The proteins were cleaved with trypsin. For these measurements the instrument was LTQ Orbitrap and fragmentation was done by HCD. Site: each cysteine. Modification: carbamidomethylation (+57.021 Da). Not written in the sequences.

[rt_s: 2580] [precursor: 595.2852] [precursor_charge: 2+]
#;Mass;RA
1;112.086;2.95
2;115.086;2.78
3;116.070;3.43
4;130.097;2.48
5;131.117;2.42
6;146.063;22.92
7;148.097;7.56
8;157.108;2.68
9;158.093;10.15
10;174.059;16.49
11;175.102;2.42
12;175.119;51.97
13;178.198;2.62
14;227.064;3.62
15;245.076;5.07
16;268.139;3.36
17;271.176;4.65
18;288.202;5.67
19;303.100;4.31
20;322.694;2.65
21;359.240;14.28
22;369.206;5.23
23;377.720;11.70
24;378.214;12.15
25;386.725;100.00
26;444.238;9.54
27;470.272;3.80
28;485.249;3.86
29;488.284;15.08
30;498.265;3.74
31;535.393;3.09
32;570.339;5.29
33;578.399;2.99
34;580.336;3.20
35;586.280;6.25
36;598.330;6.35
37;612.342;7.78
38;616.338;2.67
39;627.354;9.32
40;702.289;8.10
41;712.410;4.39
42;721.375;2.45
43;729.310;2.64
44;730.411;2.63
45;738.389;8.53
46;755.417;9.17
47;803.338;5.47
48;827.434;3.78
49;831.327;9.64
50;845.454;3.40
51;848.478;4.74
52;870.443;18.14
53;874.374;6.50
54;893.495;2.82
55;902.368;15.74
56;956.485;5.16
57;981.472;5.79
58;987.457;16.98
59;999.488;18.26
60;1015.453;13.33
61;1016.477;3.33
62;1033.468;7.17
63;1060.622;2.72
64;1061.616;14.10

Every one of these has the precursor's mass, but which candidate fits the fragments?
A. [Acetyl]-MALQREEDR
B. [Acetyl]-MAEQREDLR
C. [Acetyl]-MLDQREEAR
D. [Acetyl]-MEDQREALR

D fits best. For the b and y ions, the match counts are 3 for A, 5 for B, 3 for C and 13 for D.

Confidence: 0.99
Peak identities: {"112.086": "immonium R-NH3", "146.063": "a1", "157.108": "y1-H2O", "158.093": "y1-NH3", "174.059": "b1", "175.119": "y1", "227.064": "internal ED-H2O", "245.076": "internal ED", "271.176": "y2-NH3", "288.202": "y2", "303.100": "b2", "322.694": "y5(2+)", "359.240": "y3", "377.720": "y6-H2O(2+)", "378.214": "y6-NH3(2+)", "386.725": "y6(2+)", "444.238": "y7(2+)", "470.272": "y4-H2O", "485.249": "internal QREA", "488.284": "y4", "586.280": "parent-H2O(2+)", "627.354": "y5-NH3", "702.289": "b5", "755.417": "y6-NH3", "803.338": "a6", "831.327": "b6", "870.443": "y7-NH3", "874.374": "a7", "902.368": "b7", "987.457": "a8", "999.488": "y8-NH3", "1015.453": "b8"}